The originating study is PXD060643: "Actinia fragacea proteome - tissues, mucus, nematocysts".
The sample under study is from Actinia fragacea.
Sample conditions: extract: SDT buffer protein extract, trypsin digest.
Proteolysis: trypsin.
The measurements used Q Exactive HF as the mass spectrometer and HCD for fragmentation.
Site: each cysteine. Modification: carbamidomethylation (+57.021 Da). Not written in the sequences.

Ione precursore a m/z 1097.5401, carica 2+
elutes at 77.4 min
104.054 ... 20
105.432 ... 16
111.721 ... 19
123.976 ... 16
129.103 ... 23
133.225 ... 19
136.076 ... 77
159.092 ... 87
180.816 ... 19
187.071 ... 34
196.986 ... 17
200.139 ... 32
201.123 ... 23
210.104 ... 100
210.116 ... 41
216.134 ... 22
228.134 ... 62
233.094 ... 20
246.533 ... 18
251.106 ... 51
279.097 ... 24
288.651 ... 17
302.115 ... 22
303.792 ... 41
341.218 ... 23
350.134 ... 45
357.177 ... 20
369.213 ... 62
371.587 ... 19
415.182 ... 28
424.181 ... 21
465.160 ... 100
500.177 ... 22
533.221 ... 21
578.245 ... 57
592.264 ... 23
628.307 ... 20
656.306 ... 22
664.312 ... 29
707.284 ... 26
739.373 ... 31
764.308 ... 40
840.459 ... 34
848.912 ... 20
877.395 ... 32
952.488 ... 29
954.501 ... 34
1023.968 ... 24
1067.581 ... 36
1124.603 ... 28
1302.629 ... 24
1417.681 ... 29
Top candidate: DAYDIEGISKPLDWINIMT - confident
Formula: C99H152N22O32S
Monoisotopic mass: 2193.0664 Da
Precursor mass error: -0.3 ppm
Share of listed intensity explained: 41%
Bonds covered: 9 of 18
Precursor neutral mass: 2193.066 Da
Specificity: one end was not made by the enzyme
Order not fixed by the main ion series: D1-A2, S9-D13, W14-I17, M18-T19
Matched peaks: 104.054 is immonium M, 136.076 is immonium Y, 159.092 is immonium W, 187.071 is b2, 233.094 is y2-H2O, 251.106 is y2, 341.218 is INI internal, 350.134 is b3, 415.182 is DIEG internal, 465.160 is b4, 578.245 is b5, 707.284 is b6, 739.373 is PLDWIN internal, 764.308 is b7, 877.395 is b8, 1417.681 is b13